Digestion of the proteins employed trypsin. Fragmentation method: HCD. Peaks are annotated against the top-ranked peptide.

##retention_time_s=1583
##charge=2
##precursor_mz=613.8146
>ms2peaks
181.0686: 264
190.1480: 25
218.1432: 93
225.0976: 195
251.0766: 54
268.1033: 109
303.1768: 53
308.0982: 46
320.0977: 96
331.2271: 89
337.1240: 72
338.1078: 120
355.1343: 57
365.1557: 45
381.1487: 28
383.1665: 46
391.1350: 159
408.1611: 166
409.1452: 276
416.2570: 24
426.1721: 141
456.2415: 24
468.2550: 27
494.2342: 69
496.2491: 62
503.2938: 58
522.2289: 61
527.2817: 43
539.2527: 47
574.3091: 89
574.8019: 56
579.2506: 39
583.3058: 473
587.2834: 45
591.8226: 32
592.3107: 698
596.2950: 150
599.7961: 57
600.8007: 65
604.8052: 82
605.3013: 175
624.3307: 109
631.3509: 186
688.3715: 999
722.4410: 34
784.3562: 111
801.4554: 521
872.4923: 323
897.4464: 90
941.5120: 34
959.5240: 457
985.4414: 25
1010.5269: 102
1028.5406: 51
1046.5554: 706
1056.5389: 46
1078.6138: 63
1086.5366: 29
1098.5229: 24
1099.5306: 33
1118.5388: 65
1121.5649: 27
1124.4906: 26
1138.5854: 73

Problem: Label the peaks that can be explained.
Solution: y(3) +GAR = 303.1768, y(4) +L = 416.2570, y(5) +S = 503.2938, y(7) +GA = 631.3509, y(8) +G = 688.3715, y(9) +L = 801.4554, y(10) +A = 872.4923, y(11) +S = 959.5240, y(12) +S = 1046.5554, b(1) +[Carbamyl]-H = 181.0686, b(2) +S = 268.1033, b(3) +S = 355.1343, b(4) +A = 426.1721, b(5) +L = 539.2527, y(11)-H2O = 941.5120, y(12)-H2O = 1028.5406, b(3)-H2O = 337.1240, b(4)-H2O = 408.1611, p-H2O²⁺ = 604.8052, p-NH3²⁺ = 605.3013

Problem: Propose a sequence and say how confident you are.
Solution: [Carbamyl]-HSSALGGASLGAR, 99%

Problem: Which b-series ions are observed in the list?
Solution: b1, b2, b3, b4 and b5.

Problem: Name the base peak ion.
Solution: The ion y(8) gives the peak at m/z 688.3715; it corresponds to the last 8 residues (GGASLGAR), charge 1+.

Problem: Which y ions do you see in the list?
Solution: y3, y4, y5, y7, y8, y9, y10, y11 and y12.

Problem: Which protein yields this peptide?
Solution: N-acetyl-D-glucosamine kinase (NAGK, Q9UJ70), residues 309 to 321.